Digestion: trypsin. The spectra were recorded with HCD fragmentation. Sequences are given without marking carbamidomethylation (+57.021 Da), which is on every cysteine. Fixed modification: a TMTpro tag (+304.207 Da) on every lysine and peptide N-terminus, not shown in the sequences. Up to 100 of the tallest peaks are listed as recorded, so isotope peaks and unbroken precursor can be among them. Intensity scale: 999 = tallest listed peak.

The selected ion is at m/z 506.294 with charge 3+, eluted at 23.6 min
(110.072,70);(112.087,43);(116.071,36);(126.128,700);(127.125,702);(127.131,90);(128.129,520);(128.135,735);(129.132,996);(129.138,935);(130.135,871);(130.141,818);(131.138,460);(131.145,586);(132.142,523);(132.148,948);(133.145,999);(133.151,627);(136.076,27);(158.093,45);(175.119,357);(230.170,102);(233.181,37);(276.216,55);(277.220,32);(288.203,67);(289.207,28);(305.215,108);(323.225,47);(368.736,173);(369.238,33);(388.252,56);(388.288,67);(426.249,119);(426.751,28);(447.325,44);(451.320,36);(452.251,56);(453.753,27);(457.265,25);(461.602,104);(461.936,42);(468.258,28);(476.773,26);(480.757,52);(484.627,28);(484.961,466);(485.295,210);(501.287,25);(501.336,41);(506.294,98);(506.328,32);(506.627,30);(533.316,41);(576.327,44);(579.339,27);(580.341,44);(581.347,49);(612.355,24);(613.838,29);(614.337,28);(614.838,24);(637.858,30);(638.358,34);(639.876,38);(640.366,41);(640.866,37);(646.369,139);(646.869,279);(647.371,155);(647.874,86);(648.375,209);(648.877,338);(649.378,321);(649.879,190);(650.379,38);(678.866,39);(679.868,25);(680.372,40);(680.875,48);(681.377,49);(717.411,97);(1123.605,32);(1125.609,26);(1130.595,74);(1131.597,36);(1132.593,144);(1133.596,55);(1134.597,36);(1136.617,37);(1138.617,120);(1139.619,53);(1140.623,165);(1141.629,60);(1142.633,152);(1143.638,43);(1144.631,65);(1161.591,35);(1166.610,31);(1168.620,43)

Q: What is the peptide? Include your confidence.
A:
- M[+15.9949]LTDKER (prob. 99%)

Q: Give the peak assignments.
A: {"175.119": "y1", "368.736": "y3++", "426.249": "y4++", "476.773": "y5++", "533.316": "y6++", "452.251": "b1", "158.093": "y1-NH3", "468.258": "y5-NH3++", "501.336": "b2-CH4SO", "648.375": "b3-H2O", "717.411": "b4-CH4SO", "484.961": "p-CH4SO+++", "506.294": "p+++", "112.087": "imm. R-NH3", "305.215": "intact tag", "126.128": "reporter", "127.125": "reporter", "127.131": "reporter", "128.129": "reporter", "128.135": "reporter", "129.132": "reporter", "129.138": "reporter", "130.135": "reporter", "130.141": "reporter", "131.138": "reporter", "131.145": "reporter", "132.142": "reporter", "132.148": "reporter", "133.145": "reporter", "133.151": "reporter", "369.238": "y3++ isotope", "426.751": "y4++ isotope", "485.295": "p-CH4SO+++ isotope", "506.627": "p+++ isotope"}